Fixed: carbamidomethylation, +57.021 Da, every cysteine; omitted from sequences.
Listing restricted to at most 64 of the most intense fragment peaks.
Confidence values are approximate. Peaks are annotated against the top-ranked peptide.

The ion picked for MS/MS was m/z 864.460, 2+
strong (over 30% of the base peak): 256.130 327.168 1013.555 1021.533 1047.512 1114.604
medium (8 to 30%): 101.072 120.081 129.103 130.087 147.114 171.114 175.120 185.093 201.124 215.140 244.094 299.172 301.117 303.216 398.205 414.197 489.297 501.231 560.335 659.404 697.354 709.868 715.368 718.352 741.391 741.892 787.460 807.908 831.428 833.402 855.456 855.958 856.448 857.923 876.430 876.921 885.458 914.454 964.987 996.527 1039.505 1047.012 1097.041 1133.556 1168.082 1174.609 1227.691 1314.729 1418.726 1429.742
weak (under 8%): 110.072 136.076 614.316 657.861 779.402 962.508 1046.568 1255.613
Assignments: y8+ = 1013.555; y9+ = 1114.604; precursor-NH3++ = 855.958; imm Q = 101.072; b4+ = 414.197; y11+ = 1314.729; y4+ = 560.335; y10+ = 1227.691; precursor-H2O++ = 855.456; b3+ = 299.172; y1-H2O+ = 129.103; b2+ = 171.114; y14++ = 807.908; b7+ = 715.368; y1+ = 147.114; y2+ = 303.216; y6+ = 787.460; int(SL) = 201.124; y12+ = 1429.742; int(GQD) = 301.117; y1-NH3+ = 130.087; y5+ = 659.404; b7-H2O+ = 697.354; y8-NH3+ = 996.527; int(LT) = 215.140; b5+ = 501.231; y3+ = 489.297; int(QD) = 244.094; b6+ = 614.316; y11++ = 657.861; y13++ = 779.402
Proposed peptide: LGQDSLTPEQVAWRK - almost certain, 99%
Calculated monoisotopic mass: 1726.9002 Da
Matched intensity: 51%
Bonds covered: 13 of 14
Source protein: B-cell CLL/lymphoma 9-like protein (BCL9L, Q86UU0)
Position in protein: 508-522
Organism: Homo sapiens
Precursor neutral mass: 1726.905 Da

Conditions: Organism of origin: Homo sapiens. Conditions of this sample: material: cells; extract: HLA class I bound peptides (immunoprecipitation); fraction: SCX fraction 2. Fragmentation by HCD.